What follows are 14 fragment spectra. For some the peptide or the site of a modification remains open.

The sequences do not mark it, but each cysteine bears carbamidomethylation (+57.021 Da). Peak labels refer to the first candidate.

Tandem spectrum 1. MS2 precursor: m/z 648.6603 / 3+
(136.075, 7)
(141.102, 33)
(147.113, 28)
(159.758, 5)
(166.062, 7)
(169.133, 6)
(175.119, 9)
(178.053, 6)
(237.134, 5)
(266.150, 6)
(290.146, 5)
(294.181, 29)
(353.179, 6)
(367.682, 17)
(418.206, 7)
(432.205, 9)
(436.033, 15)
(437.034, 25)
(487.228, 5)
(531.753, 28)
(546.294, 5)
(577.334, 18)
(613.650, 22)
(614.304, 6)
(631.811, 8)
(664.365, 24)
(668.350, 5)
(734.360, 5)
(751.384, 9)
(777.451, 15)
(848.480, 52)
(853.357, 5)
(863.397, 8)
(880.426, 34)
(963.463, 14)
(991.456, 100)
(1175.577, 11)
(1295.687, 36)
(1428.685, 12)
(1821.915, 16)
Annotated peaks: 367.68: y(6)^2 | 1428.69: b(12) | 175.12: y(1) | 432.21: y(7)^2 | 863.40: y(7) | 734.36: y(6)
Proposed sequence: KDHVLDLM[+15.9949]LEAM[+15.9949]NNLR
Confidence in the match: 35%
Not ruled out: something unlisted (65%)

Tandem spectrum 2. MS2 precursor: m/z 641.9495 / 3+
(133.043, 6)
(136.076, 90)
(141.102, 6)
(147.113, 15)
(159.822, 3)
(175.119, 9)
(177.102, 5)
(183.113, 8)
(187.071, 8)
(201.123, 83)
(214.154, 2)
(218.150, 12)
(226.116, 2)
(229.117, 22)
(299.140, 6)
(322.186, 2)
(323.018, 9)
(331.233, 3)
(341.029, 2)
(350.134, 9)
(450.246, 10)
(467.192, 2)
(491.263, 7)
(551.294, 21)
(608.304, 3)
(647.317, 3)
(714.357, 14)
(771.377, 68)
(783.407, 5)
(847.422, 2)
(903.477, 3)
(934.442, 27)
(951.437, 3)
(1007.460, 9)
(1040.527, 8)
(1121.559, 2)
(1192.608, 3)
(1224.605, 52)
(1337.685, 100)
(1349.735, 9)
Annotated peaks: no assignments
Proposed sequence: not identified

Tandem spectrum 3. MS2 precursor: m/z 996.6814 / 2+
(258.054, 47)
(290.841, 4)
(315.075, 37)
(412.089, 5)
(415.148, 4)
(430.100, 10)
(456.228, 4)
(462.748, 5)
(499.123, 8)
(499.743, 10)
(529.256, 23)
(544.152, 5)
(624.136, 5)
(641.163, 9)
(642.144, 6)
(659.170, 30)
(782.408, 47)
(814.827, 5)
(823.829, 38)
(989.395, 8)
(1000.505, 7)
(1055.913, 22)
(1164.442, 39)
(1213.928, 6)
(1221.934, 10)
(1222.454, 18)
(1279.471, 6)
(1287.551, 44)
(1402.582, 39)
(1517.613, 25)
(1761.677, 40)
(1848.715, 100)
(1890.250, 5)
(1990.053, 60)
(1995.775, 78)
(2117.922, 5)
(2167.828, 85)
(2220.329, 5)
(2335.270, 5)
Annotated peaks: no assignments
Proposed sequence: unidentified

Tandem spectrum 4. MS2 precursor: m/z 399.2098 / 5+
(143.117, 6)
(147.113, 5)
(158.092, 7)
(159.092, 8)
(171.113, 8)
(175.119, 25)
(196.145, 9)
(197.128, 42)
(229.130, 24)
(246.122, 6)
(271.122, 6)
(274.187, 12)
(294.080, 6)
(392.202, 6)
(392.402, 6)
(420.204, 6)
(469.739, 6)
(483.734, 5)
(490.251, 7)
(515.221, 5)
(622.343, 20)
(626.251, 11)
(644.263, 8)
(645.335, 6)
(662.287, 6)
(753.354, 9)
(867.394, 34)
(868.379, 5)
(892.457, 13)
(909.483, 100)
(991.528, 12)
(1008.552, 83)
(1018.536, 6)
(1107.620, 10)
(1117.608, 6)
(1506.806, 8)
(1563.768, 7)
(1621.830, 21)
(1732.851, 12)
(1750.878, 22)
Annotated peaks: 909.48: y(7) | 1008.55: y(8) | 867.39: b(7)-H2O | 175.12: y(1) | 1750.88: y(14) | 1621.83: y(13) | 622.34: y(5) | 892.46: y(7)-NH3 | 991.53: y(8)-NH3 | 274.19: y(2) | 1732.85: y(14)-H2O | 1107.62: y(9) | 753.35: b(6)-H2O | 1506.81: y(12) | 158.09: y(1)-NH3 | 1563.77: b(13)-H2O | 868.38: b(7)-NH3 | 483.73: b(8)-H2O^2 | 515.22: DREN internal
Proposed sequence: QLEDRENVVMRPNHVR
Confidence in the match: 99%
Not ruled out: nothing close
Molecular formula: C82H138N30O26S
Calculated monoisotopic mass: 1991.0119 Da
Species: Homo sapiens

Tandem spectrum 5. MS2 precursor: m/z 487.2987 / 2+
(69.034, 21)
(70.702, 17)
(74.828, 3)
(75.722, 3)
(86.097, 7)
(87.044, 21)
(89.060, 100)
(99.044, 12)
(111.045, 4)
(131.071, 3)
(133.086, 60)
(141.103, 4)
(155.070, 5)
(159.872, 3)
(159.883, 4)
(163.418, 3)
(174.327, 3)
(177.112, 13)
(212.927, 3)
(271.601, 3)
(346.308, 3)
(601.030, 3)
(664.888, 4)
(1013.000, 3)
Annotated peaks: no assignments
Proposed sequence: unassigned

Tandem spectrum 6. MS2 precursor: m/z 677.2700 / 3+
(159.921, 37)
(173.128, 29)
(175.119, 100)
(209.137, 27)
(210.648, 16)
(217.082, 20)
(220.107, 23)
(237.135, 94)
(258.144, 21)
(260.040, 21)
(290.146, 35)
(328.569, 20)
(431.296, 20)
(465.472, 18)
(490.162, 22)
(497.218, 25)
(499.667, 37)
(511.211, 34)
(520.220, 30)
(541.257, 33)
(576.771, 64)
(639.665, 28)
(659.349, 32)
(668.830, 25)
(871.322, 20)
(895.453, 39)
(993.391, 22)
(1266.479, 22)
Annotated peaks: no assignments
Proposed sequence: no reliable match

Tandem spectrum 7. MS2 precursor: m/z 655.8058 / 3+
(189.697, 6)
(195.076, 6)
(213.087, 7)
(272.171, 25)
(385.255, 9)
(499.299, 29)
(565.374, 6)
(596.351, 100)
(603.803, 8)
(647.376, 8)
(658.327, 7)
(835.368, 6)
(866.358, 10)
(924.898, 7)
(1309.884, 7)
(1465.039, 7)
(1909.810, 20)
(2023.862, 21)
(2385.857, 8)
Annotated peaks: no assignments
Proposed sequence: no confident match

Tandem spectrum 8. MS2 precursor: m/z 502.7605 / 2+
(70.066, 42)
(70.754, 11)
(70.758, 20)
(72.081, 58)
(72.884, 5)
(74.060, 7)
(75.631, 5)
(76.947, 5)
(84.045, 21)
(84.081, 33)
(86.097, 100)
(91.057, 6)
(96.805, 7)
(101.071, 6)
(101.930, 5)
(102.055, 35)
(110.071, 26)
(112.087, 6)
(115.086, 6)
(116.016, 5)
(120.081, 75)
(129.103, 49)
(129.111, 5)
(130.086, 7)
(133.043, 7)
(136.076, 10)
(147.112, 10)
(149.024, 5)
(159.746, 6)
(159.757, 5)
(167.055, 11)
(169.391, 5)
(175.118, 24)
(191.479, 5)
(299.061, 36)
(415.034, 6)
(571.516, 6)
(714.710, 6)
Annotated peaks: no assignments
Proposed sequence: none found

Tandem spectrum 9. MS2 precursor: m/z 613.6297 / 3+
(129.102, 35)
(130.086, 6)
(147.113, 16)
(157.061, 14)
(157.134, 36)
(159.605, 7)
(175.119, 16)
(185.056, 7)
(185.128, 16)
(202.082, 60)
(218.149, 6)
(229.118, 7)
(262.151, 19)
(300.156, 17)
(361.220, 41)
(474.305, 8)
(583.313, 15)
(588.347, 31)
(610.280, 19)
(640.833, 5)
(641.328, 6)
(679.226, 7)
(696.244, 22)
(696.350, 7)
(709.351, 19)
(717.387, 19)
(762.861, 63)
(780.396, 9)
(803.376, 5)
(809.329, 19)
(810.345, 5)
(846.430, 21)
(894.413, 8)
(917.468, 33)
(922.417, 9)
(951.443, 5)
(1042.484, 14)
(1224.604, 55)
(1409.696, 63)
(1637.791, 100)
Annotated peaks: no assignments
Proposed sequence: not identified

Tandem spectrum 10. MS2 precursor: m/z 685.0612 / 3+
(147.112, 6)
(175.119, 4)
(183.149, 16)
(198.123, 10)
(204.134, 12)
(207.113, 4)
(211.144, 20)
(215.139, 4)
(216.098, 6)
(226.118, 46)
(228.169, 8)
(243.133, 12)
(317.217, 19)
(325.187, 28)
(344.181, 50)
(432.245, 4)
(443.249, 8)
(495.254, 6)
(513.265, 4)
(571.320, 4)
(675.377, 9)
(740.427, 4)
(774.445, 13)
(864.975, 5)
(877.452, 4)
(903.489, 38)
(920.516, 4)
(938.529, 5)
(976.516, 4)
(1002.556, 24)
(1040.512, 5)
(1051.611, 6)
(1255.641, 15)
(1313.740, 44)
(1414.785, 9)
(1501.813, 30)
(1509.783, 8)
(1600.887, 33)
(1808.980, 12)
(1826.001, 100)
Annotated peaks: no assignments
Proposed sequence: no peptide assigned

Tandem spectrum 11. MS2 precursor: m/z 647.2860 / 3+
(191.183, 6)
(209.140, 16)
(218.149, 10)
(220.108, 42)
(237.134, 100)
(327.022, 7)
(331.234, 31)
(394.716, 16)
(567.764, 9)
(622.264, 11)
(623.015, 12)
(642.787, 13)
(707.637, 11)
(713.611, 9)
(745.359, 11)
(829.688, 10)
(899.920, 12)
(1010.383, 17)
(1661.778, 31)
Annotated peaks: 1010.38: b(9) | 745.36: y(8)
Proposed sequence: GCCSSYPPTKGGGLGPCGK
Confidence in the match: 40%
Not ruled out: something unlisted (60%)

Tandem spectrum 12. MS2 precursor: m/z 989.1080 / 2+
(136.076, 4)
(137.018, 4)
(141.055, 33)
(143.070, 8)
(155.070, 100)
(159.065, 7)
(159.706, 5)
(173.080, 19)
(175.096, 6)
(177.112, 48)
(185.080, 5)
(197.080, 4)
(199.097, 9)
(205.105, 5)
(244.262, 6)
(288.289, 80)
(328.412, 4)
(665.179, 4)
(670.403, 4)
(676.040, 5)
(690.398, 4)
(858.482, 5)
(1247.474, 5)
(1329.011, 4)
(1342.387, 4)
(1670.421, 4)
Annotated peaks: no assignments
Proposed sequence: none found

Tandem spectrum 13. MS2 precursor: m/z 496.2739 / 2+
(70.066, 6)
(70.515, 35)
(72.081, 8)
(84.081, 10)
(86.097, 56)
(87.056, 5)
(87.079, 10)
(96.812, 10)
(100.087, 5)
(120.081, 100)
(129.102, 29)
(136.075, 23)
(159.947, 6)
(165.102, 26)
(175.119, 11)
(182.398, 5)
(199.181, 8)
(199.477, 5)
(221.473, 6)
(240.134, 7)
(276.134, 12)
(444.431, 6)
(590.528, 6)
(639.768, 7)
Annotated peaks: no assignments
Proposed sequence: unidentified

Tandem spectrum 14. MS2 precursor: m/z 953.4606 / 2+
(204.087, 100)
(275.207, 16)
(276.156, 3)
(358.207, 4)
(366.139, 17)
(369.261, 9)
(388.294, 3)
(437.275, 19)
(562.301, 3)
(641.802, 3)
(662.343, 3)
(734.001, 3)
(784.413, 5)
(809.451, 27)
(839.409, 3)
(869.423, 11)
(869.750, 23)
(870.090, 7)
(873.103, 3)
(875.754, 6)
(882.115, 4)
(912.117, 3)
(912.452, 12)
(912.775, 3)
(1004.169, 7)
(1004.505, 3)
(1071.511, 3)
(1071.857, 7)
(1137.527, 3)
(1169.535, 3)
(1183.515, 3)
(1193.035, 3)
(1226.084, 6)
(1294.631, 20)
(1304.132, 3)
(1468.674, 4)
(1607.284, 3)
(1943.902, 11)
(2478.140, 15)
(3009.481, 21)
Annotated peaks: no assignments
Proposed sequence: unidentified

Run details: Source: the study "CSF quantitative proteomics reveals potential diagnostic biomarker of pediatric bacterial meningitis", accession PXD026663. Organism: Homo sapiens. Label-free proteomics of cerebrospinal fluid from children with bacterial meningitis, viral meningitis and non-infected hospital controls. The aim is to find proteins that distinguish bacterial meningitis from the other groups as diagnostic biomarkers. Peptides were produced with trypsin as the protease. Run on Q Exactive. Processing: isotope clusters collapsed and converted to charge 1; other peaks left as measured.